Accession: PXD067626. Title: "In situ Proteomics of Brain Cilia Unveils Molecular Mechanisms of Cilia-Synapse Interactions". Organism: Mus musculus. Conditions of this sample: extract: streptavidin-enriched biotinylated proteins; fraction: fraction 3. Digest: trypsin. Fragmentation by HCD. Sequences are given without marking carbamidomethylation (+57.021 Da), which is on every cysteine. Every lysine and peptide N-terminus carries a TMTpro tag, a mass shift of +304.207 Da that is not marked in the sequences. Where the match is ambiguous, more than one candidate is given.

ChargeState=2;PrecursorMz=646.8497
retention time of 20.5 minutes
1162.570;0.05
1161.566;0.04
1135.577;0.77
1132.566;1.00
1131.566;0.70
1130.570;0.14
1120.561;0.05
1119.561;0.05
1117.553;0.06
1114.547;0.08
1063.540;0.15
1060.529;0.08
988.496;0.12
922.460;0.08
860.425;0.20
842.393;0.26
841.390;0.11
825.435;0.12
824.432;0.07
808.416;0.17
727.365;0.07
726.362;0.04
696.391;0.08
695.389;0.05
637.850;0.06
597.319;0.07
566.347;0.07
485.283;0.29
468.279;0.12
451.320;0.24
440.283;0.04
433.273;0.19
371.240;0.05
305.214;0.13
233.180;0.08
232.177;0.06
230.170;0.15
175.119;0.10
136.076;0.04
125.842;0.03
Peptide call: QPYDNPVR
P(correct): 95%
Molecular formula: C51[13C]7H90N14[15N]2O17
Intensity explained: 21%
Cleavages seen: 4 of 7
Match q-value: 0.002
Taxon: Mus musculus
Observed mass: 1291.685 Da
Ions assigned: y1+ +R at 175.119; y3+ +PV at 371.240; y4+ +N at 485.283; y7+ +PYD at 860.425; b1+ +Q at 433.273; b4+ +PYD at 808.416; b5+ +N at 922.460; p-H2O++ at 637.850; immonium Y at 136.076; whole tag at 305.214